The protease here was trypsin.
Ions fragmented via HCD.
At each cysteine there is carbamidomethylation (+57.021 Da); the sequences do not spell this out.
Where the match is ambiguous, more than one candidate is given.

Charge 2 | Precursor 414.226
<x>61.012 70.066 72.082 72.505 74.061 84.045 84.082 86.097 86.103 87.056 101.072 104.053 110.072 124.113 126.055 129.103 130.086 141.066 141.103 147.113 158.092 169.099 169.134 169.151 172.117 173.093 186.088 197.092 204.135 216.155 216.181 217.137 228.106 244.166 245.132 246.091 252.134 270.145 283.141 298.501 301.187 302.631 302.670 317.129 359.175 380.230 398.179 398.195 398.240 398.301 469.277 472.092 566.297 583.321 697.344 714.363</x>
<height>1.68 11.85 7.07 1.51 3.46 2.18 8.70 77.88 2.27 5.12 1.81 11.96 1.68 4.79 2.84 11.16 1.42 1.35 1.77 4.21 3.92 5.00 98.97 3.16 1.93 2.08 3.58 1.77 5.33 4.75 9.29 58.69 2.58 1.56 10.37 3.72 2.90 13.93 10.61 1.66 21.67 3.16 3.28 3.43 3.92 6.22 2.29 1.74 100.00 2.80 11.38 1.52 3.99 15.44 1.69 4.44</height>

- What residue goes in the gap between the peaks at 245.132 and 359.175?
  The residue matching the gap of 114.043 is asparagine (N), residue mass 114.043.

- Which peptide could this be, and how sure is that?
  LMNAPPGK
Est. probability: 99%

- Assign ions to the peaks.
  immonium P	70.07
immonium K-17	84.08
immonium L/I	86.10
immonium N	87.06
immonium M	104.05
y1-18	129.10
y1-17	130.09
int. AP-28	141.10
y1	147.11
int. NA-28	158.09
int. AP	169.10
int. NA	186.09
y2	204.14
a2	217.14
b2	245.13
int. MN	246.09
int. PPG	252.13
int. NAP	283.14
y3	301.19
int. MNA	317.13
b3	359.18
y4-18	380.23
y4	398.24
y5	469.28
y6-17	566.30
y6	583.32
y7	714.36

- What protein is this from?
  Mitochondrial substrate solute carrier (A0A068Y893), residues 225 to 232.

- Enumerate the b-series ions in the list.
  b2 and b3.

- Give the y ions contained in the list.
  y1, y2, y3, y4, y5, y6 and y7.

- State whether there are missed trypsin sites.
  No, none.